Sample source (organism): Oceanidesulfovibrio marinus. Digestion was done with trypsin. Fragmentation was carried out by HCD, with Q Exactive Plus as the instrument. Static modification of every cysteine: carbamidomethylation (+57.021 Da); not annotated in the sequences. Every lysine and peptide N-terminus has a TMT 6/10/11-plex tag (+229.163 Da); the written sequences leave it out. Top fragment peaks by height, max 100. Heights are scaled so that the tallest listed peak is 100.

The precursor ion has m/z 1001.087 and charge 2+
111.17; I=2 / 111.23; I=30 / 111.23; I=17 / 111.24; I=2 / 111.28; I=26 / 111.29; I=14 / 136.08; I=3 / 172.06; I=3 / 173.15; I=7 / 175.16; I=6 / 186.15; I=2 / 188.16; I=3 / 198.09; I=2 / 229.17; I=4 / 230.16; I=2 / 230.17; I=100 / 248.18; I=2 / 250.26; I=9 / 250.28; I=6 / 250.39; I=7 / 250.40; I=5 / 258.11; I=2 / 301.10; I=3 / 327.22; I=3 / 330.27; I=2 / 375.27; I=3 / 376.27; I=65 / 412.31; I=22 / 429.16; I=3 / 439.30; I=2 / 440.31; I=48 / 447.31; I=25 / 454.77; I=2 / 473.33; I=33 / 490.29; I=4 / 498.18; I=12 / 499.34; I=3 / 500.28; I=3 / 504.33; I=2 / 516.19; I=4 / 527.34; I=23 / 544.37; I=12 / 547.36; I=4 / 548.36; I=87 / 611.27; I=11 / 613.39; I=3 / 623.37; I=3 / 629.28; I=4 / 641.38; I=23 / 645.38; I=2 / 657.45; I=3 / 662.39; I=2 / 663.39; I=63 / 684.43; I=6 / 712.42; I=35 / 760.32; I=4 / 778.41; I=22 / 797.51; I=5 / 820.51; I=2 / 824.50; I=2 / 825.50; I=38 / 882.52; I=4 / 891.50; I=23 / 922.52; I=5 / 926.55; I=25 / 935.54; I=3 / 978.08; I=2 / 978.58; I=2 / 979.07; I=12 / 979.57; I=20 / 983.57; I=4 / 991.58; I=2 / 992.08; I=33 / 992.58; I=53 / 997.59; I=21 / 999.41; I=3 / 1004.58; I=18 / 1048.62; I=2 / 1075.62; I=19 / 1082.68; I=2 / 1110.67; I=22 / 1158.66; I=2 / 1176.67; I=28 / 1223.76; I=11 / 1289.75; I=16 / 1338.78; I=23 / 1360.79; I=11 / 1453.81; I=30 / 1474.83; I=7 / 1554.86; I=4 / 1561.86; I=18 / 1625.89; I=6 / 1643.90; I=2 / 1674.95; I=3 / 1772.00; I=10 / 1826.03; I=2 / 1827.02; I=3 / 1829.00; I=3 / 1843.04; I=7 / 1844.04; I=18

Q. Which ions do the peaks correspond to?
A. y1 +K (376.27), y2 +A (447.31), y3 +T (548.36), y4 +D (663.39), y5 +D (778.41), y6 +L (891.50), y7 +L (1004.58), y8 +A (1075.62), y9 +T (1176.67), y10 +L (1289.75), y10^2 (645.38), y11 +A (1360.79), y12 +N (1474.83), y13 +S (1561.86), y14 +I (1674.95), b1 +P (327.22), b2 +I (440.31), b3 +S (527.34), b4 +N (641.38), b5 +A (712.42), b6 +L (825.50), b7 +T (926.55), b8 +A (997.59), b9 +L (1110.67), b10 +L (1223.76), b11 +D (1338.78), b12 +D (1453.81), b13 +T (1554.86), b14 +A (1625.89), y9-H2O (1158.66), b4-H2O (623.37), b8-H2O (979.57), a2 (412.31), a3 (499.34), a4 (613.39), a5 (684.43), a6 (797.51), a9 (1082.68), parent-H2O^2 (992.08), parent-NH3^2 (992.58), whole tag (230.17)

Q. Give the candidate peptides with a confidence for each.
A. PISNALTALLDDTAK [0.99]

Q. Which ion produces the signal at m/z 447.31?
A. Peak at m/z 447.31, assigned y2: the last 2 residues (AK), charge 1+.

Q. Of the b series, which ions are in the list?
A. b1, b2, b3, b4, b5, b6, b7, b8, b9, b10, b11, b12, b13 and b14.

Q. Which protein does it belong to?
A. Uncharacterized protein (DQK91_13835, A0A6P1ZE94), residues 2 to 16.

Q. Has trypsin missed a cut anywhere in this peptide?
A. None present.